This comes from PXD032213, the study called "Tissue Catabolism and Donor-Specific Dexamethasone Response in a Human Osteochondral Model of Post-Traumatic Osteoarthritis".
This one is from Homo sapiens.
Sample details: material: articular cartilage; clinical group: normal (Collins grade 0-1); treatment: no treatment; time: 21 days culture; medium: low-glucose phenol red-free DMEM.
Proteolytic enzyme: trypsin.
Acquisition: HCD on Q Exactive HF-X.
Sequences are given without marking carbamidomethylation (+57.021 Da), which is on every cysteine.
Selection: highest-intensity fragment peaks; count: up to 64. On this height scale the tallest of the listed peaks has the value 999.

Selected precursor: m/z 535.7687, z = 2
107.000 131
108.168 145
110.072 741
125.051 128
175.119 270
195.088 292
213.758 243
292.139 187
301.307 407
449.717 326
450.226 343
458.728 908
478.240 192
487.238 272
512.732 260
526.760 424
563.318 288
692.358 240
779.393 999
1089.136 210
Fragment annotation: [(175.119, "y1 +R"), (450.226, "y4 +SST"), (563.318, "y5 +I"), (692.358, "y6 +E"), (779.393, "y7 +S"), (458.728, "y8^2+ +H"), (487.238, "y9^2+ +G"), (292.139, "b3 +PGH"), (449.717, "y8-18^2+"), (478.240, "y9-18^2+"), (526.760, "p-18^2+"), (195.088, "GH internal"), (110.072, "imm H")]
Peptide call: PGHSEISSTR (confidence 99%)
PTMs: none | Theoretical neutral mass: 1069.5152 Da | Bonds covered: 7 of 9 | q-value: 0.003 | From protein: Chordin-like protein 2 (CHRDL2, Q6WN34) | Neutral mass: 1069.523 Da